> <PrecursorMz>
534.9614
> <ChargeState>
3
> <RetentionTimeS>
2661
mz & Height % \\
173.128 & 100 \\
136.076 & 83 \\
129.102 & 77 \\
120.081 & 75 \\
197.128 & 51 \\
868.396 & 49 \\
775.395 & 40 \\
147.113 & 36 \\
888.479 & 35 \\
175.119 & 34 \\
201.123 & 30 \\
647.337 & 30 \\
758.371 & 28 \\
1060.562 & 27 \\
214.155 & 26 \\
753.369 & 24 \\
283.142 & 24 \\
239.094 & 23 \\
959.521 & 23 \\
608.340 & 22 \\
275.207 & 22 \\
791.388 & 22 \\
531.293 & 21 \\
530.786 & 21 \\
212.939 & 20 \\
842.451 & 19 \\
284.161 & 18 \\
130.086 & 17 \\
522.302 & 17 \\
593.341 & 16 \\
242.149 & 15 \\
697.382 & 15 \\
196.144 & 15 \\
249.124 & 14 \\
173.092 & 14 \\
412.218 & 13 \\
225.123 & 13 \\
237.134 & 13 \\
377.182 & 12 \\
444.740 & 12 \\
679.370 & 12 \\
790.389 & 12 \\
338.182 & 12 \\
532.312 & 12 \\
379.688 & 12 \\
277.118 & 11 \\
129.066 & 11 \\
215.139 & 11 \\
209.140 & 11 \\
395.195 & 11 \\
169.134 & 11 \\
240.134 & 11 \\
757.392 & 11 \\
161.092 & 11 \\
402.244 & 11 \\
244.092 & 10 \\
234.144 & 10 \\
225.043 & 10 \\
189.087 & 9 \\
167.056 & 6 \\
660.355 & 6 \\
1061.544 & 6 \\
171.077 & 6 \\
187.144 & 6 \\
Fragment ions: {"y_1": 147.113, "y_2": 275.207, "y_4": 532.312, "y_5": 647.337, "y_6": 775.395, "y_7": 888.479, "y_7^2": 444.740, "y_8": 959.521, "y_9": 1060.562, "y_9^2": 530.786, "b_2": 242.149, "y_1-H2O": 129.102, "y_1-NH3": 130.086, "y_6-H2O": 757.392, "y_6-NH3": 758.371, "y_6-NH3^2": 379.688, "b_2-NH3": 225.123, "b_4-H2O": 412.218, "b_7-H2O": 697.382, "a_2": 214.155}
Leading candidate: QLTSLTALQDQEKK (99%)
Formula: C68H119N19O25
Calculated mass: 1601.8625 Da
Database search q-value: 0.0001
Species: Dreissena polymorpha

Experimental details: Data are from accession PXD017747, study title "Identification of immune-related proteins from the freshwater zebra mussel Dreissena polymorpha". Species sampled: Dreissena polymorpha. Digestion was done with trypsin. The instrument used was Q Exactive HF.